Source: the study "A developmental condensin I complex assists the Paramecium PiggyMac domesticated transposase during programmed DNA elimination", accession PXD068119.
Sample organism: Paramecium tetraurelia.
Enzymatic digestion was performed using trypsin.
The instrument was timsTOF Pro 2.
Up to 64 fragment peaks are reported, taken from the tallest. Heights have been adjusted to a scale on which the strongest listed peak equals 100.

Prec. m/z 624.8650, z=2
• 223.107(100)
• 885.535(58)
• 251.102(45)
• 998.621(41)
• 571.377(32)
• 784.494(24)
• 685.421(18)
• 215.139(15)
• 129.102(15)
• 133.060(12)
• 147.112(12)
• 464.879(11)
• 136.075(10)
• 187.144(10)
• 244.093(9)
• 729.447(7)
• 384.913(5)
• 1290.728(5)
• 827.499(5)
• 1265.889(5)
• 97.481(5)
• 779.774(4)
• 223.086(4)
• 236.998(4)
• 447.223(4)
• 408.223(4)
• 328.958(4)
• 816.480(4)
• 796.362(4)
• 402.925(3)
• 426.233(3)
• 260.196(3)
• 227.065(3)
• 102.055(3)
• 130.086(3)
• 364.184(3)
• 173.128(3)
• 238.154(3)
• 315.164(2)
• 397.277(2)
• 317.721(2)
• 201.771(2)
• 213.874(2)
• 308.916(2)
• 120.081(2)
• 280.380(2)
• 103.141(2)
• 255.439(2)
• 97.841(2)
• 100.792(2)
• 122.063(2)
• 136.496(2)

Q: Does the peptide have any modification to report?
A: No reportable modification.

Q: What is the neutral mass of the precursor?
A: In daltons, 1247.715, from (m/z − 1.00728) × 2.

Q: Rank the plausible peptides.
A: SYLTVNPTLIK
Reliability: 99%

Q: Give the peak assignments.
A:
y1-H2O 129.10
y1-NH3 130.09
imm. Y 136.08
y1 147.11
int. LT-CO 187.14
int. LT 215.14
a2 223.11
b2 251.10
y2 260.20
int. TVN 315.16
b3 364.18
int. NPTL 426.23
b4-H2O 447.22
y5 571.38
y6 685.42
y7 784.49
y8 885.54
y9 998.62

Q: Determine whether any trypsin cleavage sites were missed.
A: No, none.